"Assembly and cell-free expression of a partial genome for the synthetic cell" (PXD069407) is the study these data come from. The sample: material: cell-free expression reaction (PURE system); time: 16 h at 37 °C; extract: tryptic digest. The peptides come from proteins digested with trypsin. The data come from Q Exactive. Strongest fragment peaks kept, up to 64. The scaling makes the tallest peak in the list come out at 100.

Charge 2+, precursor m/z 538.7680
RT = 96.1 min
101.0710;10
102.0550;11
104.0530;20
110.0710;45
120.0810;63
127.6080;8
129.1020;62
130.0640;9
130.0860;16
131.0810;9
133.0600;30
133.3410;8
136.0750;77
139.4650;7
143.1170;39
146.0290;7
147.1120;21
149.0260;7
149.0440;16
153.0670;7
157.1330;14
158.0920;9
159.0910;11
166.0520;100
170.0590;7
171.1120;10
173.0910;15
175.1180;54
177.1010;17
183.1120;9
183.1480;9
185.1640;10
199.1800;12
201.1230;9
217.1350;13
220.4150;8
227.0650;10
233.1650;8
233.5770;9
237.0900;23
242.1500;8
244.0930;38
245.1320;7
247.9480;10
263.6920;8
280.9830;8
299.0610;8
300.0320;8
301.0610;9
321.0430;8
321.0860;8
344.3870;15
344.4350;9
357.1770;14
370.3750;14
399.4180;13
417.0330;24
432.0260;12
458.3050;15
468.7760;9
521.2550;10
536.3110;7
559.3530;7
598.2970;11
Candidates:
  DQIIEAVAAM(ox) (0.30)
Peak assignments: y1 166.05 | y2 237.09 | b2 244.09 | b3 357.18 | y2-CH4SO 173.09 | b2-NH3 227.07 | imm(Q) 101.07 | imm(E) 102.06 | imm(M) 104.05